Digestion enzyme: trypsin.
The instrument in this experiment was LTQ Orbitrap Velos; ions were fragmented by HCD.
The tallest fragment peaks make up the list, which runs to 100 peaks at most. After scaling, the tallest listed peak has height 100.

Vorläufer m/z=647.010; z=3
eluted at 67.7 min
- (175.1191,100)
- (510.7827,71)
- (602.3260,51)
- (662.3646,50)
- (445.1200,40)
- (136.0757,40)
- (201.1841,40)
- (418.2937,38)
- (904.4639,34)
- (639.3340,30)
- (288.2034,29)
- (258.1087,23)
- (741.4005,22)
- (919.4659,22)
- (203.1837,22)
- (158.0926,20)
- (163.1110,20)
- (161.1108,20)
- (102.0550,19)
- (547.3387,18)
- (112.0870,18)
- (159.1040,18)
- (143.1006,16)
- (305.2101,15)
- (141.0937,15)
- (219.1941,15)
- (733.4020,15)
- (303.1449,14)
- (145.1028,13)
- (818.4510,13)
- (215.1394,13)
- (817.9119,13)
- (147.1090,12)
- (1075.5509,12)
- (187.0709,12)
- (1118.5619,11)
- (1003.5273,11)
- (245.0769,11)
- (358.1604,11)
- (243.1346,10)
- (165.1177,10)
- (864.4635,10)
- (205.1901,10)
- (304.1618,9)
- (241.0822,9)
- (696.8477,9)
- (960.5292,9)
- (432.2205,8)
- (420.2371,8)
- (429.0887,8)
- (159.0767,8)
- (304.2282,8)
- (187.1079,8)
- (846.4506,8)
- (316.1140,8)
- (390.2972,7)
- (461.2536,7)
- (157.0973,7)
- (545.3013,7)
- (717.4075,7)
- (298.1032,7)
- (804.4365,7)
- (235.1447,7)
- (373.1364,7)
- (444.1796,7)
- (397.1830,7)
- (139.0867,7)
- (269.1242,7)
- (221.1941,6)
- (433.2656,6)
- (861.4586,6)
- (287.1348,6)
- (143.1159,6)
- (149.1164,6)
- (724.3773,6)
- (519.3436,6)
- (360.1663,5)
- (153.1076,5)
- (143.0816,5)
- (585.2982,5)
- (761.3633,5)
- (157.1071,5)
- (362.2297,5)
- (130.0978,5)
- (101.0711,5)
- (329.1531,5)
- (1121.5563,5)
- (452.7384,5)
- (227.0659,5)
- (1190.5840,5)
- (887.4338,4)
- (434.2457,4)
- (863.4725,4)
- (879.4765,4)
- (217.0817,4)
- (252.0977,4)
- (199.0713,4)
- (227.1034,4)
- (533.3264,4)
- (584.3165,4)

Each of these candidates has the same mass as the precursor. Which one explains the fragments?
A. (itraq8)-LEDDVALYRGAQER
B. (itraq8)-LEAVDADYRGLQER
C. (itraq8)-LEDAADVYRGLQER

The answer is C.

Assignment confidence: secure, 99%
Identified fragments: 101.0711 [immonium Q], 102.0550 [immonium E], 112.0870 [immonium R-NH3], 136.0757 [immonium Y], 143.0816 [internal AA], 157.1071 [y(1)-H2O], 158.0926 [y(1)-NH3], 159.0767 [internal DA-CO], 175.1191 [y(1)], 187.0709 [internal DA], 217.0817 [internal ED-CO], 227.0659 [internal ED-H2O], 245.0769 [internal ED], 258.1087 [internal QE], 287.1348 [y(2)-NH3], 298.1032 [internal EDA-H2O], 304.1618 [y(2)], 305.2101 [tag ion], 316.1140 [internal EDA], 373.1364 [internal DAAD], 390.2972 [a(1)], 418.2937 [b(1)], 432.2205 [y(3)], 452.7384 [y(7)-NH3 2+], 461.2536 [y(7) 2+], 510.7827 [y(8) 2+], 519.3436 [a(2)], 545.3013 [y(4)], 547.3387 [b(2)], 584.3165 [y(5)-H2O], 585.2982 [y(5)-NH3], 602.3260 [y(5)], 639.3340 [y(11) 2+], 662.3646 [b(3)], 696.8477 [y(12) 2+], 733.4020 [b(4)], 741.4005 [y(6)-NH3], 761.3633 [y(13) 2+], 804.4365 [b(5)], 904.4639 [y(7)-NH3], 919.4659 [b(6)], 1003.5273 [y(8)-NH3], 1118.5619 [y(9)-NH3]